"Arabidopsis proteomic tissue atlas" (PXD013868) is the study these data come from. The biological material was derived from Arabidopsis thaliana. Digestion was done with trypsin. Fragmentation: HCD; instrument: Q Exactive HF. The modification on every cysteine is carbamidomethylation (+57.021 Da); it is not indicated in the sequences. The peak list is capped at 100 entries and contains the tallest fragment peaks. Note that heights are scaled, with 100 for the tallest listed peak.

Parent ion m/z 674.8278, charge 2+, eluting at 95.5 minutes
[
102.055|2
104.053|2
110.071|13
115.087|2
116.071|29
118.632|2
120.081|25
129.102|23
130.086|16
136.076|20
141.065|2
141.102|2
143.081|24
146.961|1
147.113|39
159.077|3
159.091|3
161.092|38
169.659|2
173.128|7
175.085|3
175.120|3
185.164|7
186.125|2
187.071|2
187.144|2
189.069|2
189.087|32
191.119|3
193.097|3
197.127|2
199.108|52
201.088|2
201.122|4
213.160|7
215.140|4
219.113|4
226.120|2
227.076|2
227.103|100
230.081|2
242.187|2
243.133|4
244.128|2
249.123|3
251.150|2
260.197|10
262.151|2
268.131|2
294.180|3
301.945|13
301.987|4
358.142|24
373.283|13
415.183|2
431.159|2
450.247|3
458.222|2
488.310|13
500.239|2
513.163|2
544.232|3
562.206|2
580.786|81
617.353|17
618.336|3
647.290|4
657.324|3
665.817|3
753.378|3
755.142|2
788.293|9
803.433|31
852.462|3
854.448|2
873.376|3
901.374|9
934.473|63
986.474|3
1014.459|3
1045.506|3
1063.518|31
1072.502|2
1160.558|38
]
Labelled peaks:
147.113 → y1+ +K
260.197 → y2+ +I
373.283 → y3+ +L
488.310 → y4+ +D
617.353 → y5+ +E
803.433 → y6+ +W
934.473 → y7+ +M
1063.518 → y8+ +E
1160.558 → y9+ +P
580.786 → y9++
189.087 → b2+ +ST
415.183 → b4+ +PE
129.102 → y1-H2O+
130.086 → y1-NH3+
242.187 → y2-H2O+
1045.506 → y8-H2O+
268.131 → b3-H2O+
161.092 → a2+
665.817 → p-H2O++
199.108 → TP internal
227.103 → PE internal
358.142 → PEM internal
431.159 → WED internal
788.293 → PEMWED internal
102.055 → imm. E
104.053 → imm. M
159.091 → imm. W
Interpretation: STPEMWEDLIK
Assignment confidence: almost certain, 99%
Alternatives: none close
Modified residues: none; Calculated mass: 1347.6381 Da; Error: +2.2 ppm; Bonds covered: 9 of 10; Observed mass: 1347.641 Da